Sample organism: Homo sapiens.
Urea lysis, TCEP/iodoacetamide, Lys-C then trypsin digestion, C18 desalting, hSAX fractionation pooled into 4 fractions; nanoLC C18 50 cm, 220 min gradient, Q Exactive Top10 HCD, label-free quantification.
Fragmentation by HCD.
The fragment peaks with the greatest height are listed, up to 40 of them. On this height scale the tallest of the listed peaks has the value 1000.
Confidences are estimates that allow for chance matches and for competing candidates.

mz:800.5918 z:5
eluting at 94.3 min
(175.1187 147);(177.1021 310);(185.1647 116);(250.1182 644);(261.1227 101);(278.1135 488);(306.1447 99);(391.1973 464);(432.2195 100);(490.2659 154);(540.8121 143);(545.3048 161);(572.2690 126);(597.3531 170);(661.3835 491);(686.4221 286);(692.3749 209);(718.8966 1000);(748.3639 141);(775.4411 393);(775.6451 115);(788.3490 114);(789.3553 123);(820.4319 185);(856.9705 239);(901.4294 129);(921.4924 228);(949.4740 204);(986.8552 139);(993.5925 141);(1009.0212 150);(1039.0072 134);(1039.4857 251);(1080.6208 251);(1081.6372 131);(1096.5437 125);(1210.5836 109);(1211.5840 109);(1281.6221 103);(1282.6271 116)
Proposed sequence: [Carbamyl]-KGYLVSVDGYMNMQLANTEEYIDGALSGHLGEVLIR
Chance of being right: 90%
Calculated mass: 3997.9554 Da
Error: -8.2 ppm
Protein match: Small nuclear ribonucleoprotein F (SNRPF, P62306)
Protein positions: 30-65
Taxon: Homo sapiens
Measured neutral mass: 3997.923 Da
Annotated peaks: y1 = 175.12 | y6 = 686.42 | y9 = 993.59 | y10 = 1080.62 | y10++ = 540.81 | y11++ = 597.35 | y13++ = 661.38 | y14++ = 718.90 | y15++ = 775.44 | y16++ = 856.97 | y17++ = 921.49